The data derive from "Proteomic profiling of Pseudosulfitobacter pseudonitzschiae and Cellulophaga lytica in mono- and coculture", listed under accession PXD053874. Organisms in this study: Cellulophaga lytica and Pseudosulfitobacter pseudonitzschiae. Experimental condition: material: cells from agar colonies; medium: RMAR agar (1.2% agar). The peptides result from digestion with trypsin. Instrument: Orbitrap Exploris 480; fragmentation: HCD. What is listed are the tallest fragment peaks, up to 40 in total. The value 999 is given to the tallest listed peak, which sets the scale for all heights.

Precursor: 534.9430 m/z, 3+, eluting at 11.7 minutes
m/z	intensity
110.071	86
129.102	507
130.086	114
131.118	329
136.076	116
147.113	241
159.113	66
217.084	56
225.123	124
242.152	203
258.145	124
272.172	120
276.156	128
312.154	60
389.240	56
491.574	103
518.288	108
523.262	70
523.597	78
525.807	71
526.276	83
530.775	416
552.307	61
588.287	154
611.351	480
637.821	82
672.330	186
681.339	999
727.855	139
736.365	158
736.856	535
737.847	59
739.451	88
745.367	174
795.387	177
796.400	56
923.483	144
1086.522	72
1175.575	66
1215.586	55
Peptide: LQSVDHKNEYLEK (prob. 99%)
PTMs: none; Calculated mass: 1601.8049 Da; Error: +1.4 ppm; Intensity explained: 71%; Bond coverage: 12 of 12; Protein's organism: Cellulophaga lytica; Measured neutral mass: 1601.807 Da; Order taken from the database: none
Identified fragments:
147.11 → y1
276.16 → y2
389.24 → y3
552.31 → y4
681.34 → y5
795.39 → y6
923.48 → y7
530.78 → y8^2
1175.58 → y9
588.29 → y9^2
637.82 → y10^2
745.37 → y12^2
242.15 → b2
129.10 → y1-H2O
130.09 → y1-NH3
258.15 → y2-H2O
672.33 → y11-H2O^2
736.37 → y12-H2O^2
736.86 → y12-NH3^2
225.12 → b2-NH3
312.15 → b3-NH3
110.07 → immonium H
136.08 → immonium Y